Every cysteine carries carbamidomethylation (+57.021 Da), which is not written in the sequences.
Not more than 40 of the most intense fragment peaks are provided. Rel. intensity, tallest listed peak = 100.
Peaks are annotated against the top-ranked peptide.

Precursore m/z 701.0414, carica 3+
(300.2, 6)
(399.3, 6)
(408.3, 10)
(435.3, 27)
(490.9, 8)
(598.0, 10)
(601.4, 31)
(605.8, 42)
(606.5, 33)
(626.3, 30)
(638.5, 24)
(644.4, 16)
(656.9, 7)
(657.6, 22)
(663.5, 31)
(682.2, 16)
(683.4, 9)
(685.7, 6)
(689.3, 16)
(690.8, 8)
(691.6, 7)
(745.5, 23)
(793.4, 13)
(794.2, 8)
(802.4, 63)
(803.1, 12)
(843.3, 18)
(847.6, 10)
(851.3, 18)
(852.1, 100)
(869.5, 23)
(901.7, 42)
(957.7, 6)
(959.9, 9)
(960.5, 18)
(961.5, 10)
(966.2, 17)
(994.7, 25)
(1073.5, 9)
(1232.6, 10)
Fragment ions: 300.2 b3; 399.3 b4; 408.3 y3; 435.3 y7 2+; 598.0 y10 2+; 601.4 y16 3+; 626.3 y11 2+; 644.4 y17 3+; 657.6 y5 or y18-H2O 3+; 663.5 y18 3+; 745.5 y13 2+; 793.4 y14-H2O 2+; 802.4 y14 2+; 847.6 b16 2+; 852.1 y15 2+; 869.5 y7; 901.7 y16 2+; 966.2 y17 2+; 994.7 y18 2+; 1232.6 b12
Match: LGEVVNTHGPVEPDK[+6.0201]DNIR[+6.0201], 99%
Chemical formula: C77[13C]12H145N27O31
Theoretical neutral mass: 2100.1002 Da
Backbone bonds with an ion: 10 of 18
Protein match: Glycylpeptide N-tetradecanoyltransferase 1 (Nmt1, O70310)
Position in protein: 128-146
Measured neutral mass: 2100.102 Da

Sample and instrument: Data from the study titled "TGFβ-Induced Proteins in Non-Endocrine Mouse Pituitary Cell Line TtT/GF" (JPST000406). The sample material stems from Mus musculus. The digestion used trypsin. Data were collected on LTQ Orbitrap. Expect fragment mass errors of up to 0.5 m/z.